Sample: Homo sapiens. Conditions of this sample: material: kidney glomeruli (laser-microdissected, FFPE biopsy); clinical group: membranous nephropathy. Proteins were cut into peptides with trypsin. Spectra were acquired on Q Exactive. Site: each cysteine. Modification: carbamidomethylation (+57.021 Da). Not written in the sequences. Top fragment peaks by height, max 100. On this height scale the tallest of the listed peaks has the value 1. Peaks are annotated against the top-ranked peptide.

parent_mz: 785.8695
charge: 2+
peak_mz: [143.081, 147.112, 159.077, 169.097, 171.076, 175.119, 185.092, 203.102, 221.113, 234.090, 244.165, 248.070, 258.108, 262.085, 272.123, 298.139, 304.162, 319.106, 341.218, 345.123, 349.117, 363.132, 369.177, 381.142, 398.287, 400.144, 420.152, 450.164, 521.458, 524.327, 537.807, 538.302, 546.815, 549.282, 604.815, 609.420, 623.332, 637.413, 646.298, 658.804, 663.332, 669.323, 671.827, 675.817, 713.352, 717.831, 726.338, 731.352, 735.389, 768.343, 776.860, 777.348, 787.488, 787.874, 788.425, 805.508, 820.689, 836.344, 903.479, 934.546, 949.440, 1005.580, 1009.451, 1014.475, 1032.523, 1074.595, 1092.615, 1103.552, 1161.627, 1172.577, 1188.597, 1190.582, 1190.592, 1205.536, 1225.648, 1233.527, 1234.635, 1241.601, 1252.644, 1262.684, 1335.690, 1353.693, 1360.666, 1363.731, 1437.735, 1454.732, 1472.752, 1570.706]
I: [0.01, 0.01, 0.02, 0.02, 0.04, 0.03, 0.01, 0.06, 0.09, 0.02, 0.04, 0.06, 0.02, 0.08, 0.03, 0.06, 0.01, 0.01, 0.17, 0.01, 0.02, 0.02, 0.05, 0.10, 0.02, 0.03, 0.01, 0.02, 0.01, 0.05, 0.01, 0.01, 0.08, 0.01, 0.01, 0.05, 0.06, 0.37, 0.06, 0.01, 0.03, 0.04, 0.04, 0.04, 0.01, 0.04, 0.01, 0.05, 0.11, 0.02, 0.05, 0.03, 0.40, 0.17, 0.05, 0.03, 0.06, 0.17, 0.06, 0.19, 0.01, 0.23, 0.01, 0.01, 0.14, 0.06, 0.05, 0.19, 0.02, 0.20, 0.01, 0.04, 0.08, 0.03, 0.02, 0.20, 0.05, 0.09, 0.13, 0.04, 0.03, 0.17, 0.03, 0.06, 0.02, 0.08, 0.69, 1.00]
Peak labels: y_2+ +TT = 221.11 | y_3+ +C = 381.14 | y_8+ = 836.34 | b_3+ +LKR = 398.29 | b_6+ +GS[Phospho]L = 735.39 | b_8+ +PA = 903.48 | b_9+ +E = 1032.52 | b_10+ +A = 1103.55 | b_11+ +S = 1190.59 | b_12++ +C = 675.82 | b_13++ +T = 726.34 | y_2-H2O+ = 203.10 | y_3-H2O+ = 363.13 | y_4-H2O+ = 450.16 | b_5-H3PO4+ = 524.33 | b_6-H3PO4+ = 637.41 | b_8-H3PO4+ = 805.51 | b_9-H3PO4+ = 934.55 | b_10-H3PO4+ = 1005.58 | b_11-H3PO4+ = 1092.62 | b_11-H2O+ = 1172.58 | b_11-H3PO4++ = 546.82 | b_12-H3PO4+ = 1252.64 | b_13-H3PO4+ = 1353.69 | b_13-NH3++ = 717.83 | p-H2O++ = 776.86 | p-NH3++ = 777.35 | internal-AEA = 272.12 | internal-PAE = 298.14 | internal-ASC = 319.11 | internal-SCT = 349.12 | internal-PAEA = 369.18 | internal-ASCT = 420.15
Candidate sequences: {"LKRGS[Phospho]LPAEASCTT": "90%"}
Formula: C61H108N19O25PS | Mass error: +1.4 ppm | Intensity explained: 41% | Cleavages seen: 8 of 13 | Precursor neutral mass: 1569.724 Da | Order taken from the database: L1-R3, G4-L6, P7-A8